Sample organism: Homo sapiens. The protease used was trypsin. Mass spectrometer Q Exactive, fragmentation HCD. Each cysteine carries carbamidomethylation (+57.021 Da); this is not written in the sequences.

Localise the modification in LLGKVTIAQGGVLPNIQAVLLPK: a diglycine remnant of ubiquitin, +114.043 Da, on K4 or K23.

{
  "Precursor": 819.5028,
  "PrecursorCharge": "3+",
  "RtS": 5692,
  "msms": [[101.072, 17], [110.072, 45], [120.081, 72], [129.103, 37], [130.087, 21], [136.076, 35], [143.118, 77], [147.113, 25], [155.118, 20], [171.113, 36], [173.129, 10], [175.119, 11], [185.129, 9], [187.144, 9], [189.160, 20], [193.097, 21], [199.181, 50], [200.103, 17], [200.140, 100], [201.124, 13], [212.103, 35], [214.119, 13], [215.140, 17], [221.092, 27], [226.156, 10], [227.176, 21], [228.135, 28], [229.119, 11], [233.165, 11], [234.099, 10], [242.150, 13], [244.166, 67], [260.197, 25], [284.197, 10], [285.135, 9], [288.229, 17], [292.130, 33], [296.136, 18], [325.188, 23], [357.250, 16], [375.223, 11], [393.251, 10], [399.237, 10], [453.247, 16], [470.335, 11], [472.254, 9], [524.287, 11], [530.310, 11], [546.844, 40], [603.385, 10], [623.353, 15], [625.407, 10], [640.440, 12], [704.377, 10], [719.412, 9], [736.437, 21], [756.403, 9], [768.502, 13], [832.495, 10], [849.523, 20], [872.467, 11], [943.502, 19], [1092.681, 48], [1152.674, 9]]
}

The site is K4, that is, LLGK(+114.04)VTIAQGGVLPNIQAVLLPK. K4 accounts for y(2) at 244.166, y(10)++ at 546.844 and y(10) at 1092.681, which K23 cannot do.

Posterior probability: 0.99
Peak labels:
- 244.166: y(2)
- 199.181: a(2)
- 1092.681: y(10)
- 546.844: y(10)++
- 129.103: y(1)-H2O
- 147.113: y(1)
- 325.188: int. LPN
- 130.087: y(1)-NH3
- 227.176: b(2)
- 101.072: imm. Q
- 453.247: int. PNIQ
- 357.250: y(3)
- 623.353: int. PNIQAV
- 768.502: y(7)
- 214.119: int. GGV
- 640.440: y(6)
- 524.287: int. PNIQA
- 470.335: y(4)
- 625.407: b(5)
- 284.197: b(3)
- 226.156: y(2)-H2O
- 603.385: y(11)++
- 399.237: int. GK(+114.04)V
- 1152.674: b(11)